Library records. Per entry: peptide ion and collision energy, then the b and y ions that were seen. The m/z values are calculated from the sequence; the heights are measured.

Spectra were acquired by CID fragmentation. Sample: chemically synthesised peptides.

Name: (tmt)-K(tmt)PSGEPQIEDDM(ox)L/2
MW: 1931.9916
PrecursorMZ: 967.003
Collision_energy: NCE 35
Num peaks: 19
527.818 2 b(6)(2+)
587.428 34 b(1)
591.848 18 b(7)(2+)
648.390 13 b(8)(2+)
712.911 24 b(9)(2+)
751.318 2 y(6)
770.425 58 b(10)(2+)
771.513 4 b(3)
828.534 100 b(4)
879.376 3 y(7)
901.456 18 b(12)(2+)
957.577 16 b(5)
976.429 6 y(8)
1182.688 7 b(7)
1295.772 8 b(8)
1346.578 12 y(12)
1424.815 3 b(9)
1539.842 1 b(10)
1654.869 1 b(11)

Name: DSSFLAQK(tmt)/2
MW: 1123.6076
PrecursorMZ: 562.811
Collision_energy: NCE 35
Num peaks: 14
344.731 5 y(4)(2+)
376.276 76 y(1)
418.266 12 y(5)(2+)
437.167 8 b(4)
461.782 18 y(6)(2+)
504.334 91 y(2)
505.298 32 y(7)(2+)
550.251 60 b(5)
575.371 100 y(3)
621.288 56 b(6)
688.456 37 y(4)
749.346 32 b(7)
835.524 3 y(5)
922.556 1 y(6)

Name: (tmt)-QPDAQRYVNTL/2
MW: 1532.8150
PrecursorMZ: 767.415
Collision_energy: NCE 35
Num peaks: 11
358.229 13 b(1)
463.256 2 b(6)(2+)
544.788 1 b(7)(2+)
570.308 23 b(3)
594.322 4 b(8)(2+)
641.346 2 b(4)
651.344 7 b(9)(2+)
701.867 100 b(10)(2+)
964.521 27 y(8)
1176.601 28 y(10)
1187.637 1 b(8)

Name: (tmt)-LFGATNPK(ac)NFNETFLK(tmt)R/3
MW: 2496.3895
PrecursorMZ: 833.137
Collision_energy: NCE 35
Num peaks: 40
343.254 24 b(1)
396.768 3 y(4)(2+)
447.292 19 y(5)(2+)
490.323 19 b(2)
511.813 3 y(6)(2+)
532.377 4 y(2)
547.344 17 b(3)
550.819 2 b(8)(2+)
568.835 4 y(7)(2+)
618.381 24 b(4)
642.369 9 y(8)(2+)
645.461 5 y(3)
681.374 7 b(10)(2+)
699.391 13 y(9)(2+)
719.429 22 b(5)
738.396 2 b(11)(2+)
784.443 5 y(10)(2+)
792.529 8 y(4)
802.917 6 b(12)(2+)
833.472 2 b(6)
889.991 18 y(12)(2+)
893.577 15 y(5)
930.525 3 b(7)
940.515 23 y(13)(2+)
976.034 14 y(14)(2+)
1004.544 48 y(15)(2+)
1022.620 8 y(6)
1078.078 100 y(16)(2+)
1100.630 10 b(8)
1136.662 16 y(7)
1162.146 28 b(16)(2+)
1214.673 6 b(9)
1283.731 9 y(8)
1361.741 3 b(10)
1397.774 13 y(9)
1475.784 1 b(11)
1567.879 1 y(10)
1604.827 3 b(12)
1664.932 7 y(11)
1778.975 1 y(12)

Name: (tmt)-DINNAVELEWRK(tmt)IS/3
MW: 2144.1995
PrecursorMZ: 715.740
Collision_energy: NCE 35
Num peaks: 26
345.197 38 b(1)
458.281 17 b(2)
459.790 73 y(5)(2+)
524.311 2 y(6)(2+)
572.324 27 b(3)
576.392 19 y(3)
580.853 90 y(7)(2+)
645.374 8 y(8)(2+)
686.367 54 b(4)
694.909 83 y(9)(2+)
730.427 10 y(10)(2+)
732.493 6 y(4)
757.404 35 b(5)
785.415 12 b(11)(2+)
787.449 6 y(11)(2+)
844.470 21 y(12)(2+)
856.473 31 b(6)
901.012 87 y(13)(2+)
918.572 10 y(5)
964.044 8 b(12)(2+)
985.515 100 b(7)
1047.615 4 y(6)
1098.599 8 b(8)
1160.699 6 y(7)
1227.642 33 b(9)
1289.741 6 y(8)

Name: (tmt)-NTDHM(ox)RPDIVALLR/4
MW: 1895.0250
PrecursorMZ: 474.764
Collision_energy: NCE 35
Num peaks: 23
175.119 7 y(1)
288.203 22 y(2)
349.177 11 b(4)(2+)
401.287 30 y(3)
404.859 100 b(8)(3+)
442.554 33 b(9)(3+)
445.261 7 b(2)
446.255 48 y(11)(3+)
448.782 4 y(8)(2+)
499.256 7 b(11)(3+)
526.832 4 y(9)(2+)
536.950 26 b(12)(3+)
560.288 30 b(3)
571.393 19 y(5)
574.645 4 b(13)(3+)
600.350 26 y(10)(2+)
606.785 19 b(8)(2+)
663.327 67 b(9)(2+)
668.880 7 y(11)(2+)
684.477 22 y(6)
712.861 19 b(10)(2+)
748.380 11 b(11)(2+)
804.922 4 b(12)(2+)

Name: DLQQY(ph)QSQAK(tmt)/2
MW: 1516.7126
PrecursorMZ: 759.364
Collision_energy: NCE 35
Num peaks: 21
229.118 2 b(2)
357.177 8 b(3)
376.276 83 y(1)
395.735 1 y(5)(2+)
447.313 100 y(2)
485.235 9 b(4)
517.250 4 y(6)(2+)
575.371 28 y(3)
581.279 29 y(7)(2+)
645.308 31 y(8)(2+)
662.403 67 y(4)
701.850 90 y(9)(2+)
728.265 66 b(5)
790.462 45 y(5)
856.324 21 b(6)
943.356 12 b(7)
1033.492 33 y(6)
1071.414 35 b(8)
1142.451 36 b(9)
1161.550 14 y(7)
1289.609 3 y(8)

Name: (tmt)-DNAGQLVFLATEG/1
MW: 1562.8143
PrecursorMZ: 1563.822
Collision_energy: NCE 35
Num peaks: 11
459.240 2 b(2)
530.277 6 b(3)
587.299 7 b(4)
715.357 40 b(5)
828.441 58 b(6)
927.510 100 b(7)
1074.578 92 b(8)
1187.662 95 b(9)
1258.699 74 b(10)
1359.747 23 b(11)
1488.790 41 b(12)

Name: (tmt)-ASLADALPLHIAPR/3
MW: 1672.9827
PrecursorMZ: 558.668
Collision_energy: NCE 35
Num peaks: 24
175.119 2 y(1)
272.172 4 y(2)
297.180 26 y(5)(2+)
301.207 1 b(1)
343.209 15 y(3)
353.722 2 y(6)(2+)
402.248 100 y(7)(2+)
456.293 24 y(4)
458.790 9 y(8)(2+)
494.309 46 y(9)(2+)
501.323 7 b(3)
551.822 2 y(10)(2+)
572.361 3 b(4)
593.352 21 y(5)
609.856 22 b(10)(2+)
666.398 16 b(11)(2+)
687.387 49 b(5)
701.916 12 b(12)(2+)
706.436 8 y(6)
758.425 54 b(6)
803.489 71 y(7)
871.509 46 b(7)
916.573 2 y(8)
1081.646 4 b(9)